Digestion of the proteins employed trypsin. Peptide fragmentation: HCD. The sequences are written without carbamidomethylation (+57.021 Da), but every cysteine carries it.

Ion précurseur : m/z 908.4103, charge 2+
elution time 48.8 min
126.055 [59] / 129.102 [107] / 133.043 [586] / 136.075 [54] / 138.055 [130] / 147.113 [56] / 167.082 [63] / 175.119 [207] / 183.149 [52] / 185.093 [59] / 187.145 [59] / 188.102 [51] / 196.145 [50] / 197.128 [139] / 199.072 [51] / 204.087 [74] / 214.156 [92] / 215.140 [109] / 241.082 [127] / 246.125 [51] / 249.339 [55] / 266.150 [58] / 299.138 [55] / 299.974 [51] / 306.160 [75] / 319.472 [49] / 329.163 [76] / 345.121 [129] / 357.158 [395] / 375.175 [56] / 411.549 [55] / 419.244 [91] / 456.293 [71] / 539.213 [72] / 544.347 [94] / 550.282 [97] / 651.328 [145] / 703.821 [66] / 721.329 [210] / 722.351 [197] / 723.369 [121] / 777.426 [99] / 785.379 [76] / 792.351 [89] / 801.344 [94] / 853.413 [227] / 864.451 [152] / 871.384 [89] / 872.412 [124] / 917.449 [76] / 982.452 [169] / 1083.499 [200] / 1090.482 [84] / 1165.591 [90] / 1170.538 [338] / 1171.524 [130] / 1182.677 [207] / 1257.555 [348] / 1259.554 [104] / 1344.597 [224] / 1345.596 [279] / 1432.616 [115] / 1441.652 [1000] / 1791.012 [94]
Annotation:
mz,ion
133.043,immonium C(cam)
167.082,internal-PS-H2O
175.119,y1+
185.093,internal-PS
187.145,a2+
197.128,b2-H2O+
215.140,b2+
345.121,internal-CPS
357.158,b3-H2O+
375.175,b3+
419.244,y3+
550.282,y4+
651.328,y5+
721.329,y13++
792.351,y14-H2O++
801.344,y14++
853.413,y7+
982.452,y8+
1083.499,y9+
1170.538,y10+
1257.555,y11+
1344.597,y12+
1345.596,y12+ iso1
1441.652,y13+
Ranking:
#1 LTCPSSSTEMATMMIR | firm, 99%
Modifications: only the fixed ones | Elemental formula: C72H126N20O26S4 | Monoisotopic mass: 1814.8035 Da | Precursor error: +1.4 ppm | Explained intensity: 60% | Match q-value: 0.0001 | Precursor neutral mass: 1814.806 Da | Residues whose order the peaks leave open: L1-T2, M10-A11, M14-I15